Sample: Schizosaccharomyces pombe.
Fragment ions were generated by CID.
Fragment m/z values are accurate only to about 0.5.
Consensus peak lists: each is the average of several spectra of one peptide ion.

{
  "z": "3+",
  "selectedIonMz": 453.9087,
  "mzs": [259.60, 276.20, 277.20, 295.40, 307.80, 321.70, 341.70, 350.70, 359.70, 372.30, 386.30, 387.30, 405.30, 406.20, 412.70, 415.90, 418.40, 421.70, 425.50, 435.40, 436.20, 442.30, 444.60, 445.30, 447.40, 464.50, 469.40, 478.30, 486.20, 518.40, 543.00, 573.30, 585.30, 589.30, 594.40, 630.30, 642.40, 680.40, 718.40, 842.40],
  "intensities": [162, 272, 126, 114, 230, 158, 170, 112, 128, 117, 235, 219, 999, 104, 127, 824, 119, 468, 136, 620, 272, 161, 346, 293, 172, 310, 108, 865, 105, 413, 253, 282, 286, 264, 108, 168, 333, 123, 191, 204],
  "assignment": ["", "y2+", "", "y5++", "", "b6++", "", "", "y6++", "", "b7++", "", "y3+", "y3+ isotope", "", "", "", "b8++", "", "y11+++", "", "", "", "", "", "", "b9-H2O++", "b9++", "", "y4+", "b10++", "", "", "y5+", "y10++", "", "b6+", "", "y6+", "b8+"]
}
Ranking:
1. GDKEIVEALETR - 0.99
Modifications: none; Formula: C57H98N16O22; Theoretical neutral mass: 1358.7042 Da; From protein: Vigilin 1 (vgl1, O59810); Position in protein: 1028-1039; Organism: Schizosaccharomyces pombe